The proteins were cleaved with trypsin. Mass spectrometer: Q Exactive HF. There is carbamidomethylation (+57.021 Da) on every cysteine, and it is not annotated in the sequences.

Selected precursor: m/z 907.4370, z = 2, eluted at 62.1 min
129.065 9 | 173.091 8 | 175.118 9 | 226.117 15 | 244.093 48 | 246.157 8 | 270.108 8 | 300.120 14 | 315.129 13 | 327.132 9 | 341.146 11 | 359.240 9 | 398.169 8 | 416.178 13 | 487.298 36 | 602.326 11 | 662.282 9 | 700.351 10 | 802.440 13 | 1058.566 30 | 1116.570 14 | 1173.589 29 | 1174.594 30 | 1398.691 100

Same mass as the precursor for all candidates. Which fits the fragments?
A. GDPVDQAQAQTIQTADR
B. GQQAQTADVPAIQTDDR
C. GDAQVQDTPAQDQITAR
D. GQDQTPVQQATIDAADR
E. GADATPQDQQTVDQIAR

Option: E; peptide: GADATPQDQQTVDQIAR. Per candidate, the matched b and y ions number 2 for A, 1 for B, 3 for C, 1 for D and 13 for E.

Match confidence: almost certain
Peak assignments: b2+ 129.065, AT internal 173.091, y1+ 175.118, PQ internal 226.117, b3+ 244.093, y2+ 246.157, b4+ 315.129, PQD internal 341.146, y3+ 359.240, b5-H2O+ 398.169, b5+ 416.178, y4+ 487.298, y5+ 602.326, y7+ 802.440, y9+ 1058.566, y10+ 1173.589, y10+ M+1 1174.594, y12+ 1398.691